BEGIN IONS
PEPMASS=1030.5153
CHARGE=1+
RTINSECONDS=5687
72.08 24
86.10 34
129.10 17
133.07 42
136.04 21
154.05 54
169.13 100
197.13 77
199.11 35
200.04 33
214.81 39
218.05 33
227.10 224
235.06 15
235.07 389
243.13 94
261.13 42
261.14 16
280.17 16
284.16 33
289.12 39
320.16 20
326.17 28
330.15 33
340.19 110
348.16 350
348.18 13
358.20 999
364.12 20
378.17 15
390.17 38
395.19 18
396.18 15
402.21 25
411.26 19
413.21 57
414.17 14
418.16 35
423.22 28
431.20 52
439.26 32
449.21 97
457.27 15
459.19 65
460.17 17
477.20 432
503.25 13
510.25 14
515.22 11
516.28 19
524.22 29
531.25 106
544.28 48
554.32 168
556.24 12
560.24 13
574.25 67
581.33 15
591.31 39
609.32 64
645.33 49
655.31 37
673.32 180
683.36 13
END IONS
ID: SM[Oxidation]LEPVPEL
Assignment confidence: 99%
PTMs: oxidation on M2
Chemical formula: C45H75N9O16S
Calculated monoisotopic mass: 1029.5052 Da
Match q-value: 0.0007
Ions assigned: 358.20 -> y(3); 477.20 -> b(4); 235.07 -> b(2); 348.16 -> b(3); 227.10 -> int EP; 673.32 -> b(6); 554.32 -> y(5); 340.19 -> y(3)-18; 169.13 -> int PV-28; 449.21 -> a(4); 243.13 -> y(2)-18; 197.13 -> int PV; 574.25 -> b(5); 459.19 -> b(4)-18; 609.32 -> b(6)-64; 413.21 -> b(4)-64; 645.33 -> a(6); 261.13 -> int M[Oxidation]L; 390.17 -> int M[Oxidation]LE; 655.31 -> b(6)-18; 199.11 -> int EP-28; 86.10 -> immonium L/I; 284.16 -> b(3)-64; 439.26 -> y(4)-18; 423.22 -> int EPVP; 326.17 -> int EPV; 72.08 -> immonium V; 320.16 -> a(3); 261.14 -> y(2); 457.27 -> y(4); 510.25 -> b(5)-64; 683.36 -> y(6); 556.24 -> b(5)-18

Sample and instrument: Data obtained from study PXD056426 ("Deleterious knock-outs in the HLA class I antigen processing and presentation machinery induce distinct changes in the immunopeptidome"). This one is from Homo sapiens. Recorded for this sample: strain: HAP1; material: cultured cells; extract: HLA class I immunopeptides (W6/32 immunoprecipitation). Digestion: none; peptides measured without protease treatment. Acquisition: HCD on Q Exactive HF.